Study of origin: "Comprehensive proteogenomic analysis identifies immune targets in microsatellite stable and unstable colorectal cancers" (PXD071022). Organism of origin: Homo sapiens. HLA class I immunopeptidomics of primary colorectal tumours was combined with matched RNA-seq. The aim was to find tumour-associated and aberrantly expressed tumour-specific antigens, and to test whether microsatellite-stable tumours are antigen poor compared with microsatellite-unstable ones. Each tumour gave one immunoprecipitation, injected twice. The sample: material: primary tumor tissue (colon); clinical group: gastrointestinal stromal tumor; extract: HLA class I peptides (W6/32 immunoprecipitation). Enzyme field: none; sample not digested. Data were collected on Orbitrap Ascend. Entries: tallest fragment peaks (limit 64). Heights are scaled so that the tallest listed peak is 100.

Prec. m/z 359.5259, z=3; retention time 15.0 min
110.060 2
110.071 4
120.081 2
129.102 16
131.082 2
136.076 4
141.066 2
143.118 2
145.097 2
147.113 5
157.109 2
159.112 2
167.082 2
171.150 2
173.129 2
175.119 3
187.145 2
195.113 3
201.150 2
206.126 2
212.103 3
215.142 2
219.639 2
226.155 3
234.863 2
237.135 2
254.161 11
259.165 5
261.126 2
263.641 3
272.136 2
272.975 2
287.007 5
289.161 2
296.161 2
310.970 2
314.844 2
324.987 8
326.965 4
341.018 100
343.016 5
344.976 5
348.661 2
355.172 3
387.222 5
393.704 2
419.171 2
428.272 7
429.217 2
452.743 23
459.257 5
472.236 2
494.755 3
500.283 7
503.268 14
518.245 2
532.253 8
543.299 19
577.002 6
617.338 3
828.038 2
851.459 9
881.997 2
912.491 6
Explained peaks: 175.12 (y1), 289.16 (y2), 617.34 (y5), 387.22 (y6^2+), 452.74 (y7^2+), 503.27 (y8^2+), 157.11 (y1-18), 272.14 (y2-17), 494.76 (y8-17^2+), 145.10 (a2)
Likeliest peptide: ATMRTQVNR
Reliability: near certain
Also possible: none found
Monoisotopic mass: 1075.5557 Da
Mass error: +0.2 ppm
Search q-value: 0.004
From protein: Protein KRBA1 (KRBA1, A5PL33)
Taxon: Homo sapiens
Residues the ladder does not order: T5-V7